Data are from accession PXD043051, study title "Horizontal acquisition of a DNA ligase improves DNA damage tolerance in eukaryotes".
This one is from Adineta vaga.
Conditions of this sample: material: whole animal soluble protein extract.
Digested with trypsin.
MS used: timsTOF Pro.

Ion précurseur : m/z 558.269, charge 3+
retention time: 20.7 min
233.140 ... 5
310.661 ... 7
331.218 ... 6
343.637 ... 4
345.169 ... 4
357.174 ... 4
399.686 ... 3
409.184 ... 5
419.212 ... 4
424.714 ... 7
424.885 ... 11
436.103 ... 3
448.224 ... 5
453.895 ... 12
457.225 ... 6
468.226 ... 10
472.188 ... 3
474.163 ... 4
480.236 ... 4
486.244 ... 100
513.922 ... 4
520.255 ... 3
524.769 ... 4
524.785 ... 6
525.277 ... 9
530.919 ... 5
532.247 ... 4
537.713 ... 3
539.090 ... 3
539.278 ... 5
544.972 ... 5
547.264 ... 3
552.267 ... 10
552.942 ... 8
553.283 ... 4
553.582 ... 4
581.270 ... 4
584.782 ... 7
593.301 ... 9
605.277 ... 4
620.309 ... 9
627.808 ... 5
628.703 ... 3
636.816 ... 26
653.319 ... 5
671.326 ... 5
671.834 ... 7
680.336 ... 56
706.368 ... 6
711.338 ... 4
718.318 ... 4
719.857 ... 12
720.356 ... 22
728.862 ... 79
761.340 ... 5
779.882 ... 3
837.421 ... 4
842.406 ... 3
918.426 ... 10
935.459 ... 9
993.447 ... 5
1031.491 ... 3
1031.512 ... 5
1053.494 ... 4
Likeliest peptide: DTPSSHISLDSSDRR (99%)
Molecular formula: C66H109N23O28
Share of listed intensity explained: 69%
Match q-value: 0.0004
Neutral mass: 1671.785 Da
Residues whose order the peaks leave open: D1-T2, L9-D10, S11-D13
Peaks accounted for: 331.218 (y2+), 620.309 (y5+), 310.661 (y5++), 424.714 (y7++), 935.459 (y8+), 468.226 (y8++), 524.769 (y9++), 593.301 (y10++), 636.816 (y11++), 680.336 (y12++), 728.862 (y13++), 486.244 (y13+++), 1053.494 (b10+), 718.318 (y6-NH3+), 918.426 (y8-NH3+), 1031.512 (y9-NH3+), 584.782 (y10-NH3++), 627.808 (y11-H2O++), 671.326 (y12-H2O++), 671.834 (y12-NH3++), 719.857 (y13-H2O++), 720.356 (y13-NH3++), 605.277 (b12-H2O++), 552.267 (prec-H2O+++), 409.184 (PSSH internal)